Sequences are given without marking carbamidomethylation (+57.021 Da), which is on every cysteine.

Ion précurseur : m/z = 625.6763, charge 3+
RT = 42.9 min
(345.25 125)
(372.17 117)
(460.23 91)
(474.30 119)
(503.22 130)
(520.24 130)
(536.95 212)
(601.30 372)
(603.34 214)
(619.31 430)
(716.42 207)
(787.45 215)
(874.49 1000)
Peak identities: y3 (345.25); y4 (474.30); b4-NH3 (503.22); b4 (520.24); b5-H2O (601.30); y5 (603.34); b5 (619.31); y6 (716.42); y7 (787.45); y8 (874.49)
Best match: QLDYVPATISALEEVVK
Match confidence: secure
Also possible: nothing close
Calculated mass: 1874.0037 Da
Error: +1.8 ppm
Explained intensity: 88%

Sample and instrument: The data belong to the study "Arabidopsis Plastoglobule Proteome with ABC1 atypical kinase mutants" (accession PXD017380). The analysed material came from Arabidopsis thaliana. Proteins were subjected to digestion with trypsin. Instrument: Q Exactive.